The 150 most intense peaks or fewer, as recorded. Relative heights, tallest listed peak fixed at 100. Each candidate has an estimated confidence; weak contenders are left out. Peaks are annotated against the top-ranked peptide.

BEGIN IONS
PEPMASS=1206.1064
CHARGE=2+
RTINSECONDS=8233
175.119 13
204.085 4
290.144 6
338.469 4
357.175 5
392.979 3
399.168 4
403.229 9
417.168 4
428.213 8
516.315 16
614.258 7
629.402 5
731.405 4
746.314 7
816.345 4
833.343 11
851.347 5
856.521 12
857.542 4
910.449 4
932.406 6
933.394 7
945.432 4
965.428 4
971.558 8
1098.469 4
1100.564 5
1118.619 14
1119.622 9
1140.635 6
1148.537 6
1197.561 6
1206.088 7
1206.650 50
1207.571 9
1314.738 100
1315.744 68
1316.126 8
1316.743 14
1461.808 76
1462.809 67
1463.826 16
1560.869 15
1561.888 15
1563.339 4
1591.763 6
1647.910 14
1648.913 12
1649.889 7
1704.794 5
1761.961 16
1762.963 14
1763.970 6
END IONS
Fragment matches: 175.119: y1 | 290.144: y2 | 403.229: y3 | 417.168: b4-H2O | 516.315: y4 | 629.402: y5 | 731.405: y12²⁺ | 746.314: b7-H2O | 833.343: b8-H2O | 851.347: b8 | 856.521: y7 | 932.406: b9-H2O | 933.394: b9-NH3 | 971.558: y8 | 1118.619: y9 | 1119.622: y9 13C | 1314.738: y11 | 1315.744: y11 13C | 1316.743: y11 13C2 | 1461.808: y12 | 1462.809: y12 13C | 1560.869: y13 | 1647.910: y14 | 1648.913: y14 13C | 1761.961: y15 | 1762.963: y15 13C | 1763.970: y15 13C2
Plausible peptides:
1. EFTGSQNSVFPVFDNLLLLDR (99%)
Explained intensity: 72%

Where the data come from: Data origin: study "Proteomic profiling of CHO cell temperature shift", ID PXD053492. In terms of species, the sample is from Cricetulus griseus. Conditions of this sample: strain: CHO-K1 (monoclonal antibody producing); material: cells; medium: SFM-II; treatment: temperature shift to 31 °C. Proteins were digested with trypsin. Fragment spectra were generated by HCD and measured on Orbitrap Eclipse.